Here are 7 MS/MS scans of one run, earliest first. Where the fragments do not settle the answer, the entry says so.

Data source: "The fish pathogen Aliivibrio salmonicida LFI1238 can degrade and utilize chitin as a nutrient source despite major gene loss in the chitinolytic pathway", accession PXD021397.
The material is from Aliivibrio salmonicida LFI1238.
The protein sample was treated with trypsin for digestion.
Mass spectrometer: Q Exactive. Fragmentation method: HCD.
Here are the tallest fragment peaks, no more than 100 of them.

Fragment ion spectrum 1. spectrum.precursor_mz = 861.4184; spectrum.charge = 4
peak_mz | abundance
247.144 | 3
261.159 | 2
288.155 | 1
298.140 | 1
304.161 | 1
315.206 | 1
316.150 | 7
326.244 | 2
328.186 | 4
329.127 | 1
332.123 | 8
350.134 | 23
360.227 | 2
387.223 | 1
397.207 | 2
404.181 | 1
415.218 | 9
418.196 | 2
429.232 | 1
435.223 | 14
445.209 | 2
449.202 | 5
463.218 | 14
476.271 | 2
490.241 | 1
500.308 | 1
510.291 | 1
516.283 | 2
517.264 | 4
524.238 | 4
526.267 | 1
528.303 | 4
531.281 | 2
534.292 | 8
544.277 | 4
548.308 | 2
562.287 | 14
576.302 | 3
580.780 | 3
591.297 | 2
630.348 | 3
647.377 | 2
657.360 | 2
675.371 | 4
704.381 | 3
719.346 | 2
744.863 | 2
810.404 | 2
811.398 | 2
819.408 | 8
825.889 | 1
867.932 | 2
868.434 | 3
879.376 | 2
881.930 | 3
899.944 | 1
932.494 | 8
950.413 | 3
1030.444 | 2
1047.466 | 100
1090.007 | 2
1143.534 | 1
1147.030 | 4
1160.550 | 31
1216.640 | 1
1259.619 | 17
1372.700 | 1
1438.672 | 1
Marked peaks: no assignments
Assignment: no confident match

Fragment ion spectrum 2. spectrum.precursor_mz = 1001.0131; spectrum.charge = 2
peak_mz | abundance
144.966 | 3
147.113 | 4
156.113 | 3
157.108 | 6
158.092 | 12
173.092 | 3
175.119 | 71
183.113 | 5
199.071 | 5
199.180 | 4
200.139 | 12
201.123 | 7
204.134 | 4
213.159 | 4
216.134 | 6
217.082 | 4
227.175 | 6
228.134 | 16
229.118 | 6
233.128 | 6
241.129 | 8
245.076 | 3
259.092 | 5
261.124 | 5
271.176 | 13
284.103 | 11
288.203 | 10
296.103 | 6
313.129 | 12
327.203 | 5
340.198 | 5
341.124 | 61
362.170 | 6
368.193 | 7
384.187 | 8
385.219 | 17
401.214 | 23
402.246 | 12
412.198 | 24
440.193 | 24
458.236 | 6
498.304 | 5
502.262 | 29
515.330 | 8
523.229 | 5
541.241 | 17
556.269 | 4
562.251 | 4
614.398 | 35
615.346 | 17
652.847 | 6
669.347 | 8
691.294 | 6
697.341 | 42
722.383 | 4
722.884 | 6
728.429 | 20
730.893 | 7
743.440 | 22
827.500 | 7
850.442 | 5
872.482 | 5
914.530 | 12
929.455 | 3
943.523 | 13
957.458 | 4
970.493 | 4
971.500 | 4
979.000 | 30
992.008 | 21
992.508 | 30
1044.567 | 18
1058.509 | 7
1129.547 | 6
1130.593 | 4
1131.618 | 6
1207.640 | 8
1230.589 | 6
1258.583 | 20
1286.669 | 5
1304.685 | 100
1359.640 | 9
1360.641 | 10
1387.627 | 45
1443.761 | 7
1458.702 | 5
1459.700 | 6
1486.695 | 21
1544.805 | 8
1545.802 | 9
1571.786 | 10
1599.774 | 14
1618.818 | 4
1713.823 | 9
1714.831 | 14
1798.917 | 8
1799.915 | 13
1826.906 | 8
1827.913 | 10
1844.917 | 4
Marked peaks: y1 +R 175.119 | y2 +L 288.203 | y3 +N 402.246 | y4 +I 515.330 | y5 +V 614.398 | y6 +E 743.440 | y7 +E 872.482 | y8 +A 943.523 | y9 +T 1044.567 | y10 +Y 1207.640 | y11 +P 1304.685 | y11^2 652.847 | y12^2 +R 730.893 | b2 +WN(-nh3) 284.103 | b3 +G 341.124 | b4 +V 440.193 | b5 +T 541.241 | b6 +R 697.341 | b8 +PY 957.458 | b9 +T 1058.509 | b10 +A 1129.547 | b11 +E 1258.583 | b12 +E 1387.627 | b13 +V 1486.695 | b14 +I 1599.774 | b15 +N 1713.823 | b16 +L 1826.906 | y1-H2O 157.108 | y1-NH3 158.092 | y2-NH3 271.176 | y3-NH3 385.219 | y4-NH3 498.304 | y11-H2O 1286.669 | y12-NH3 1443.761 | y12-NH3^2 722.383 | y13-NH3 1544.805 | b5-H2O 523.229 | b10-H2O^2 556.269 | a3 313.129 | a4 412.198 | a6 669.347 | a11 1230.589 | a12 1359.640 | a13 1458.702 | a14 1571.786 | a16 1798.917 | parent-H2O^2 992.008 | parent-NH3^2 992.508 | TA internal 173.092 | VT-H2O internal 183.113 | IN-CO internal 200.139 | VT internal 201.123 | VI internal 213.159 | IN internal 228.134 | EV internal 229.118 | PY-CO internal 233.128 | EE internal 259.092 | PY internal 261.124 | VIN internal 327.203 | PYT internal 362.170 | PYTAE internal 562.251 | PYTAEE internal 691.294 | y12-NH3^2 M+1 722.884 | a12 M+1 1360.641 | a13 M+1 1459.700 | y13-NH3 M+1 1545.802 | b15 M+1 1714.831 | a16 M+1 1799.915 | b16 M+1 1827.913
Assignment: WN(-nh3)GVTRPYTAEEVINLR
Assignment confidence: 0.65
Also possible: N(-nh3)WGVTRPYTAEEVINLR 0.05; anything else 0.30
These differ by one swap of neighbours.

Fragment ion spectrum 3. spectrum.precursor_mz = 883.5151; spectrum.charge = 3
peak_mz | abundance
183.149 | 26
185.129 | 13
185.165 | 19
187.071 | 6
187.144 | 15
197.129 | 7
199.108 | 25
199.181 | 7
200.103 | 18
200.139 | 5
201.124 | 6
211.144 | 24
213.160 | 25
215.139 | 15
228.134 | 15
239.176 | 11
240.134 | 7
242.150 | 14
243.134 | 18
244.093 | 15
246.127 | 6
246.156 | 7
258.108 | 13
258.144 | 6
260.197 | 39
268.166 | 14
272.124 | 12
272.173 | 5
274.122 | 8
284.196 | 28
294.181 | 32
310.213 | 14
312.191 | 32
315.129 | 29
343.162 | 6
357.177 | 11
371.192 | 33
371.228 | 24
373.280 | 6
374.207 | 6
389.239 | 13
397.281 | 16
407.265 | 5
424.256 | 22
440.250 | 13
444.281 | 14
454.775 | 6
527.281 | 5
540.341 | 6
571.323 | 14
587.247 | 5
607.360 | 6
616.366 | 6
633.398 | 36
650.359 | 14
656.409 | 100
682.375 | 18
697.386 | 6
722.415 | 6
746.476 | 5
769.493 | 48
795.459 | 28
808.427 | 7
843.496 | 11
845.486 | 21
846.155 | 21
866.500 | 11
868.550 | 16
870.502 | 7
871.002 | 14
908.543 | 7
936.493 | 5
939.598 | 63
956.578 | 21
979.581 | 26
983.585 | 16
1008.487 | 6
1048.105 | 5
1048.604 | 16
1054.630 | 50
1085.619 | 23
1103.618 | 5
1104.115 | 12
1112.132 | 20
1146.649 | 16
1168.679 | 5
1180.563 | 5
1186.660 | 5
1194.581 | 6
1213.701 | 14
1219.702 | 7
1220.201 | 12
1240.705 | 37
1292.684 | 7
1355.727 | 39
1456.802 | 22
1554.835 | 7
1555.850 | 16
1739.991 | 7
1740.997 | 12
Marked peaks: y2 +IK 260.197 | y3 +E 389.239 | y5 +NI 616.366 | y7 +NL 843.496 | y8 +L 956.578 | y9 +E 1085.619 | y10^2 +K 607.360 | y12 +NE 1456.802 | y15 +ALV 1739.991 | y15^2 870.502 | y17^2 +LI 983.585 | y18^2 +E 1048.105 | y19^2 +Q 1112.132 | y20^2 +I 1168.679 | y22^3 +PT 845.486 | b2 +LP 211.144 | b3 +T 312.191 | b6 +IQE 682.375 | b7 +L 795.459 | b8 +I 908.543 | b9 +A 979.581 | y3-H2O 371.228 | y19-NH3^2 1103.618 | b3-H2O 294.181 | b4-H2O 407.265 | a2 183.149 | a3 284.196 | VNE internal 343.162 | ELN internal 357.177 | IQE internal 371.192 | IALV internal 397.281 | PTIQ internal 440.250 | y15^2 M+1 871.002 | y18^2 M+1 1048.604 | y19-NH3^2 M+1 1104.115 | y15 M+1 1740.997
Assignment: LPTIQELIALVNEKELNLNIEIK with an M+1 precursor
Assignment confidence: 0.99
Also possible: n/a
Matched intensity: 38%
Organism: Aliivibrio salmonicida

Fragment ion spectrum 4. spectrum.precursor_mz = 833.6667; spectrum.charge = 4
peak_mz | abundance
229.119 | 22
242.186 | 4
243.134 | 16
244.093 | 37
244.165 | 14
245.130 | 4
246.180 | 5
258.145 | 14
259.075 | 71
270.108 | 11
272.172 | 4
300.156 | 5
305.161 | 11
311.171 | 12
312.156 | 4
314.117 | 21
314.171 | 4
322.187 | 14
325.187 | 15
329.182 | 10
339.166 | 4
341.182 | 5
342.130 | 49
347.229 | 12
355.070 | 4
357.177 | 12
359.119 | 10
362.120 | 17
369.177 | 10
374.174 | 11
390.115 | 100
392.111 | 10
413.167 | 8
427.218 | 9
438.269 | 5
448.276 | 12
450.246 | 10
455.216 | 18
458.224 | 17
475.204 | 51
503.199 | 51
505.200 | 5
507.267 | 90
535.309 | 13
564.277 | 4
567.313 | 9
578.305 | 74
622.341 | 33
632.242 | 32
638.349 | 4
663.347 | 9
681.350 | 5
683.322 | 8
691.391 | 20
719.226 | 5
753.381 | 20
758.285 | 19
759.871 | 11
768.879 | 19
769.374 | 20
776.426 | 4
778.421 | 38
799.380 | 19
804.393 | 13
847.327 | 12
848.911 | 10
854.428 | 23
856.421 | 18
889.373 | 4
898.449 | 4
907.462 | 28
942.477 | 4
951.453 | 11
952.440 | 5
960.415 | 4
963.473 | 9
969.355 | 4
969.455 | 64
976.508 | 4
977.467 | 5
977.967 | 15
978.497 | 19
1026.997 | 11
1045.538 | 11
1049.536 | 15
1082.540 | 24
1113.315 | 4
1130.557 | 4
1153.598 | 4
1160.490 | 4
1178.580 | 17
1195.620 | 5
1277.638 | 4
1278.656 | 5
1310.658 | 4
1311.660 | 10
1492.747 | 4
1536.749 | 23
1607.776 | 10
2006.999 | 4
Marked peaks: y2 +FR 322.187 | y3 +Q 450.246 | y4 +G 507.267 | y5 +A 578.305 | y6 +L 691.391 | y7 +S 778.421 | y8 +E 907.462 | y9 +A 978.497 | y10 +A 1049.536 | y11 +E 1178.580 | y12 +V 1277.638 | b2 +EN 244.093 | b3 +L 357.177 | b6 +PQV 681.350 | b17^2 977.467 | b18^2 +V 1026.997 | y2-NH3 305.161 | b3-H2O 339.166 | b5-H2O 564.277 | b6-H2O 663.347 | b7-H2O 776.426 | b9-H2O 976.508 | a3 329.182 | VEA internal 300.156 | LEA internal 314.171 | NLP internal 325.187 | DQD internal 359.119 | LPQV internal 438.269 | PQVLE internal 567.313 | PQVLEA internal 638.349 | b17^2 M+1 977.967
Assignment: ENLPQVLEALKAC(cam)EDQDVVEAAESLAGQFR with an M+2 precursor
Assignment confidence: 0.99
Also possible: n/a
Matched intensity: 32%
Organism: Aliivibrio salmonicida

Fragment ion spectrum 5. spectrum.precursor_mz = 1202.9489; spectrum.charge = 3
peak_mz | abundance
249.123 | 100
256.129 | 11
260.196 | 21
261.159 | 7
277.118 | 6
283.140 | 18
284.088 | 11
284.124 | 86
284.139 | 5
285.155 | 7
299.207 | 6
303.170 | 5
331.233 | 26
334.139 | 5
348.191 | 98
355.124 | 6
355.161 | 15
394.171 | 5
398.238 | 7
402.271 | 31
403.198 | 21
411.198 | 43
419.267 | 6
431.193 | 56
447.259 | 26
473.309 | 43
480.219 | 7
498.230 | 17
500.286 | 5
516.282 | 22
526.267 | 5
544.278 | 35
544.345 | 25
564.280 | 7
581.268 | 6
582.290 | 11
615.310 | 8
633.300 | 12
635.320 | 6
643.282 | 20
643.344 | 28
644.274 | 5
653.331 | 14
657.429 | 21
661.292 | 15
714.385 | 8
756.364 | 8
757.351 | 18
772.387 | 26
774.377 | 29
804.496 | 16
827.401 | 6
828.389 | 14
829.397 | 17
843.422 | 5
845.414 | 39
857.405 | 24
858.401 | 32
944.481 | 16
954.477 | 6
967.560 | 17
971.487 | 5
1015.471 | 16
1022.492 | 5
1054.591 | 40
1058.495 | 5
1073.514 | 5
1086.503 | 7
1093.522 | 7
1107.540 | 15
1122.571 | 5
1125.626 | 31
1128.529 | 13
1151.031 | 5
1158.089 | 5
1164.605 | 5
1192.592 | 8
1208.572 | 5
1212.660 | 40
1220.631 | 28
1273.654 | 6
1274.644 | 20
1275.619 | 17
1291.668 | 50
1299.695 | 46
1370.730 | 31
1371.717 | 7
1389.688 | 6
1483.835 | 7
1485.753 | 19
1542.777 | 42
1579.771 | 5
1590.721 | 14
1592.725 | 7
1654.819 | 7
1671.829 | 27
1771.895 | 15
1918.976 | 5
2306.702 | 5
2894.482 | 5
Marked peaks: y2 +IK 260.196 | y3 +A 331.233 | y4 +A 402.271 | y5 +A 473.309 | y6 +A 544.345 | y7 +L 657.429 | y8 +F 804.496 | y9 +Y 967.560 | y10 +S 1054.591 | y11 +A 1125.626 | y12 +S 1212.660 | y13 +S 1299.695 | y14 +A 1370.730 | y15 +D 1485.753 | y16 +G 1542.777 | y17 +E 1671.829 | b2 +TF 249.123 | b3 +V 348.191 | b4 +V 447.259 | b9 944.481 | b10 +Y 1107.540 | b11 +I 1220.631 | b12 +A 1291.668 | y17-H2O^2 827.401 | b12-H2O 1273.654 | b12-NH3 1274.644 | a4 419.267 | FL internal 261.159 | EF internal 277.118 | PAN internal 283.140 | PGE internal 284.124 | AAAA internal 285.155 | GEF internal 334.139 | APGE internal 355.161 | PANQ internal 411.198 | PGEF internal 431.193 | PANQS internal 498.230 | PGEFL internal 544.278 | PGEFLV internal 643.344 | PANQSY internal 661.292
Assignment: TFVVPANQSYIAPGEFLVEGDASSASYFLAAAAIK with an M+2 precursor
Assignment confidence: 0.99
Also possible: n/a
Matched intensity: 65%
Organism: Aliivibrio salmonicida

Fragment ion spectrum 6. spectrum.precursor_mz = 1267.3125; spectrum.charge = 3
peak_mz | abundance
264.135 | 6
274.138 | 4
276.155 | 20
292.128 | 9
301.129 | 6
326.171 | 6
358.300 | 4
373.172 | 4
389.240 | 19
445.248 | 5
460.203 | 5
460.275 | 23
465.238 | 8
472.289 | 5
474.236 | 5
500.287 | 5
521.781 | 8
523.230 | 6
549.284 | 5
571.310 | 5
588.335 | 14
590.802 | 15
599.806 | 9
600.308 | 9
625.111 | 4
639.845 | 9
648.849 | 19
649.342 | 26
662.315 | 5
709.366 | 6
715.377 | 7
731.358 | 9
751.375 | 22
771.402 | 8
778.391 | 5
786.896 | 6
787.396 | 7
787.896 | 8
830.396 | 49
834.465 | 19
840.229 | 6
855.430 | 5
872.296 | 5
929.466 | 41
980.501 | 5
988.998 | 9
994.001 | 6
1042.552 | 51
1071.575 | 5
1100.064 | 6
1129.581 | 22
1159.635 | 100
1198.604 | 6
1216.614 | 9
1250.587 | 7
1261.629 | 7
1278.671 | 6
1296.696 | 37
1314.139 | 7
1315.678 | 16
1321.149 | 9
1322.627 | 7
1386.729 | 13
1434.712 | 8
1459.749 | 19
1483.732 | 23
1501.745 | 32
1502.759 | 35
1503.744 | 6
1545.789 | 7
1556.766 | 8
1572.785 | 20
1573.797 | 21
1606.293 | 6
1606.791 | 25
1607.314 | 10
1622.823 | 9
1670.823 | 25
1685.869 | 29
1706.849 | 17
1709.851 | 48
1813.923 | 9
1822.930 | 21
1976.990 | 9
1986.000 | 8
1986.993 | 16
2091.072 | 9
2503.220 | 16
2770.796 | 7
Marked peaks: y2 +EK 276.155 | y3 +L 389.240 | y4 +A 460.275 | y5 +Q 588.335 | y7 +FV 834.465 | y10 +PLD 1159.635 | y11 +H 1296.696 | y11^2 648.849 | y12 +Y 1459.749 | y13 +Y 1622.823 | y14 +S 1709.851 | y14^2 855.430 | y15 +I 1822.930 | y16 +Y 1986.000 | y28^2 1607.314 | b4 472.289 | b6 +NE 715.377 | b7 +D 830.396 | b8 +V 929.466 | b8^2 465.238 | b9 +I 1042.552 | b9^2 521.781 | b10 +S 1129.581 | b11 +S 1216.614 | b12 +V 1315.678 | b13 +A 1386.729 | b14 +D 1501.745 | b14^2 751.375 | b15 +A 1572.785 | b15^2 786.896 | b16 +L 1685.869 | b17 +Q 1813.923 | b18 +Y 1976.990 | b18^2 988.998 | b22 2503.220 | b27^2 1556.766 | b28^2 +V 1606.293 | y5-NH3 571.310 | y11-H2O 1278.671 | y11-H2O^2 639.845 | b11-H2O 1198.604 | b11-H2O^2 599.806 | b12-H2O^2 649.342 | b14-H2O 1483.732 | b15-NH3^2 778.391 | QY-CO internal 264.135 | SSV internal 274.138 | QY internal 292.128 | YH internal 301.129 | PLD internal 326.171 | SVAD internal 373.172 | b11-H2O^2 M+1 600.308 | b15^2 M+1 787.396 | b15^2 M+2 787.896 | b14 M+1 1502.759 | b15 M+1 1573.797 | b28^2 M+1 1606.791 | y16 M+1 1986.993
Assignment: TTIRNEDVISSVADALQYISYYHPLDFVQALEK with an M+1 precursor
Assignment confidence: 0.99
Also possible: n/a
Matched intensity: 82%
Organism: Aliivibrio salmonicida

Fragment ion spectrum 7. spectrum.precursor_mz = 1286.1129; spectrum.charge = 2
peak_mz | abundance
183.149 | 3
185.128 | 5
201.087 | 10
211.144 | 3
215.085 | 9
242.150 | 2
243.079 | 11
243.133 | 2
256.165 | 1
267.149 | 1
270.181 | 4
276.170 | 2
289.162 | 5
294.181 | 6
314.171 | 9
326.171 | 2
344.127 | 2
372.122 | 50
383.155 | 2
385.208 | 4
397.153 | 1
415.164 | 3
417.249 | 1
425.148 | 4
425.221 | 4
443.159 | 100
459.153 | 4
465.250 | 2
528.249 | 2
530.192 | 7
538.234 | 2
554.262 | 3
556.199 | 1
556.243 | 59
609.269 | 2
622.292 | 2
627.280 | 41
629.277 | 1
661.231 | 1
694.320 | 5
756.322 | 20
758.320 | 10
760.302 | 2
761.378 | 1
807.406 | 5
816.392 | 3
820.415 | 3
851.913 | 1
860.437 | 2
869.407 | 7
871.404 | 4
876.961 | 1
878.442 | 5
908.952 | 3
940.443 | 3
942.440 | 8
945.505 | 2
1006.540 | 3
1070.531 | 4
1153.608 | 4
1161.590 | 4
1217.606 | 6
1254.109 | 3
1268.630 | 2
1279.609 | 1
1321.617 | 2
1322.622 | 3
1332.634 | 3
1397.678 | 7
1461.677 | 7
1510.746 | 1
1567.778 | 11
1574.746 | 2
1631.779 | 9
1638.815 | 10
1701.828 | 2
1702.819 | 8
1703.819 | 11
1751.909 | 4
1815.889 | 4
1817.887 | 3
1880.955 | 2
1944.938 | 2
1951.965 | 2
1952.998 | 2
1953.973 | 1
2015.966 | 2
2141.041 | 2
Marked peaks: y2 +FK 294.181 | y3 +M 425.221 | y4 +E 554.262 | y6 +GM(ox) 758.320 | y7 +L 871.404 | y8 +A 942.440 | y9 +K 1070.531 | y10 +F 1217.606 | y11 +D 1332.634 | y12 +E 1461.677 | y13 +I 1574.746 | y14 +G 1631.779 | y14^2 816.392 | y15 +A 1702.819 | y15^2 851.913 | y16 +I 1815.889 | y17 +E 1944.938 | y18 +A 2015.966 | b2 +C(pyrocam)V 243.079 | b3 +E 372.122 | b4 +A 443.159 | b5 +L 556.243 | b6 +A 627.280 | b7 +E 756.322 | b8 +I 869.407 | b9 +A 940.443 | y2-H2O 276.170 | y6-CH4SO 694.320 | y7-CH4SO 807.406 | y8-CH4SO 878.442 | y9-CH4SO 1006.540 | y10-CH4SO 1153.608 | y11-CH4SO 1268.630 | y12-CH4SO 1397.678 | y14-CH4SO 1567.778 | y15-CH4SO 1638.815 | y16-CH4SO 1751.909 | y17-CH4SO 1880.955 | b4-H2O 425.148 | b5-H2O 538.234 | b6-H2O 609.269 | a2 215.085 | a3 344.127 | a4 415.164 | a5 528.249 | parent-CH4SO^2 1254.109 | AL internal 185.128 | EA internal 201.087 | IAG internal 242.150 | EI internal 243.133 | ALA internal 256.165 | EAL internal 314.171 | EALA internal 385.208 | y15 M+1 1703.819
Assignment: C(pyrocam)VEALAEIAGIEDFKALGM(ox)EMFK
Assignment confidence: 0.75
Also possible: anything else 0.25